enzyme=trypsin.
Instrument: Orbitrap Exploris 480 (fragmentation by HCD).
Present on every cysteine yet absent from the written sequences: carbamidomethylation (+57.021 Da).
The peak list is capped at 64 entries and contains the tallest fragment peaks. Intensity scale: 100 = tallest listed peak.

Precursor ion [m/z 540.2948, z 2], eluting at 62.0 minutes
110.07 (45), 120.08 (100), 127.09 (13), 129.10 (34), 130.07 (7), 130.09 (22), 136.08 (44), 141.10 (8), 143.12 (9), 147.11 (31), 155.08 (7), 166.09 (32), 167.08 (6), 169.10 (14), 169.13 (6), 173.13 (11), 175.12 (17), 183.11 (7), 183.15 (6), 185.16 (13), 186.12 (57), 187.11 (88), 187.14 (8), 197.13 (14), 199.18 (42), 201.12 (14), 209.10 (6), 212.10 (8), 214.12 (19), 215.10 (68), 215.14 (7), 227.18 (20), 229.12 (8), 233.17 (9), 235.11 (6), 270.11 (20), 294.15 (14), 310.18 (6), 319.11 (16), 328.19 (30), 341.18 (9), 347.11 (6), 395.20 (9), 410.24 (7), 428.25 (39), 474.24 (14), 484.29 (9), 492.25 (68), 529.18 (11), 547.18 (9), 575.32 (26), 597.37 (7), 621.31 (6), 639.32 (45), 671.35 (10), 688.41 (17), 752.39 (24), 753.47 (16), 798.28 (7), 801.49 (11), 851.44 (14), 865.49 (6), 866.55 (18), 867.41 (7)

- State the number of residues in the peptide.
  The peptide has 9 residues.

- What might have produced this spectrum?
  {"DVILFPTM(ox)K": 0.99}

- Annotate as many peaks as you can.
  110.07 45 ?
120.08 100 F immonium
127.09 13 ?
129.10 34 y1-H2O
130.07 7 ?
130.09 22 y1-NH3
136.08 44 ?
141.10 8 ?
143.12 9 ?
147.11 31 y1
155.08 7 ?
166.09 32 ?
167.08 6 ?
169.10 14 ?
169.13 6 ?
173.13 11 ?
175.12 17 ?
183.11 7 ?
183.15 6 ?
185.16 13 ?
186.12 57 ?
187.11 88 a2
187.14 8 ?
197.13 14 ?
199.18 42 internal-IL-CO
201.12 14 ?
209.10 6 ?
212.10 8 ?
214.12 19 ?
215.10 68 b2
215.14 7 ?
227.18 20 internal-IL
229.12 8 ?
233.17 9 ?
235.11 6 ?
270.11 20 ?
294.15 14 y2
310.18 6 b3-H2O
319.11 16 ?
328.19 30 b3
341.18 9 ?
347.11 6 ?
395.20 9 y3
410.24 7 ?
428.25 39 y4-CH4SO
474.24 14 y4-H2O
484.29 9 ?
492.25 68 y4
529.18 11 ?
547.18 9 ?
575.32 26 y5-CH4SO
597.37 7 ?
621.31 6 y5-H2O
639.32 45 y5
671.35 10 ?
688.41 17 y6-CH4SO
752.39 24 y6
753.47 16 ?
798.28 7 ?
801.49 11 y7-CH4SO
851.44 14 ?
865.49 6 y7
866.55 18 ?
867.41 7 ?

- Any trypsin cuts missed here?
  Missed cleavages: none.

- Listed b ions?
  b2 and b3.

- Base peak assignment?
  The peak at m/z 120.08 is assigned to F immonium, which represents the immonium ion of phenylalanine.

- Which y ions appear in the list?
  y1, y2, y3, y4, y5, y6 and y7.